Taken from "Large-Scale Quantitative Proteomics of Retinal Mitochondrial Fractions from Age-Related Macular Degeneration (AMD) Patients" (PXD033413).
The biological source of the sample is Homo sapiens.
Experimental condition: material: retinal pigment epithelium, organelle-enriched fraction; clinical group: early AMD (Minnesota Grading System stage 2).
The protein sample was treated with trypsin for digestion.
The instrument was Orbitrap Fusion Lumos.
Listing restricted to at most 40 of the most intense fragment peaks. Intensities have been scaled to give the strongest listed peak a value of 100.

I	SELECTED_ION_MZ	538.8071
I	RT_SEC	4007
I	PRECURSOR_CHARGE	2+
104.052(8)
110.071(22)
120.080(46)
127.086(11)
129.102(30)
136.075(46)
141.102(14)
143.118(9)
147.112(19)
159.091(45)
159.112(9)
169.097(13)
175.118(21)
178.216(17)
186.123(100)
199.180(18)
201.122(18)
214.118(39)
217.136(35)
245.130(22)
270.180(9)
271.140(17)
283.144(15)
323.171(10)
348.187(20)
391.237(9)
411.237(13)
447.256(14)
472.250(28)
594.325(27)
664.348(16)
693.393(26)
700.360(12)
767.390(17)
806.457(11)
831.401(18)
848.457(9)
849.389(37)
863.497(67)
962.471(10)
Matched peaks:
ion	m/z
y1 +K	147.112
y3 +NS	348.187
y4 +V	447.256
y5 +F	594.325
y6 +V	693.393
y8 +GL	863.497
b2 +NV	214.118
b3 +G	271.140
y1-H2O	129.102
a2	186.123
internal-VGL	270.180
Imm-F	120.080
Potential peptides: {"NVGLVFVNSK": "firm, 99%"}
Molecular formula: C49H81N13O14
Error: -2.7 ppm
Share of listed intensity explained: 45%
Bonds covered: 7 of 9
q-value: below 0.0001
From protein: Mineralization regulator ANKH (ANKH, Q9HCJ1)
Protein positions: 71-80
Species: Homo sapiens
Observed mass: 1075.600 Da